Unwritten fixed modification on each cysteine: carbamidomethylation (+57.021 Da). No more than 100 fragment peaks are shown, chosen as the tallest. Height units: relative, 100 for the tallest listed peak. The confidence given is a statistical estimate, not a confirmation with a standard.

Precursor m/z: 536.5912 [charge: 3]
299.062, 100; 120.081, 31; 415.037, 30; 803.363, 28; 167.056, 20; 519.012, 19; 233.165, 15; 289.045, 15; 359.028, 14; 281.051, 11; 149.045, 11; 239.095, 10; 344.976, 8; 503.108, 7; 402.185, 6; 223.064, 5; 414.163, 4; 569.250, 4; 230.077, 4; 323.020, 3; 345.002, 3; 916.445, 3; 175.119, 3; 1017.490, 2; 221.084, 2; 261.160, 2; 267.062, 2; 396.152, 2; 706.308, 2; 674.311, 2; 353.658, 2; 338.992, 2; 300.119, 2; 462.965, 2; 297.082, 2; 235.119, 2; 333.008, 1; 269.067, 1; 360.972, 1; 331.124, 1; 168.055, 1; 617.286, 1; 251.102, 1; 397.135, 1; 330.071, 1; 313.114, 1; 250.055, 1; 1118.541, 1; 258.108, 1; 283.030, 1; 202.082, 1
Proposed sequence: FLNDTTLPHSCFR [0.99]
Modified residues: only the fixed ones; Formula: C71H106N20O21S; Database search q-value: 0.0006; Species: Mus musculus; Neutral mass: 1606.752 Da
Fragment ions:
120.081 → imm. F
803.363 → y6
233.165 → a2
402.185 → y6^2+
569.250 → y4
916.445 → y7
175.119 → y1
1017.490 → y8
261.160 → b2
706.308 → y5
674.311 → y11^2+
353.658 → y5^2+
331.124 → int. NDT
617.286 → y10^2+
313.114 → int. NDT-18
1118.541 → y9

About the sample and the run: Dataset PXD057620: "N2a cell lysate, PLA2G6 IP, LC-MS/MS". Sample from Mus musculus. Sample conditions: strain: N2a; material: cell lysate; treatment: IgG control pull-down; medium: DMEM with 10% fetal bovine serum; extract: co-immunoprecipitation, in-gel trypsin digest. The protein sample was treated with trypsin for digestion. These are HCD spectra acquired on Q Exactive.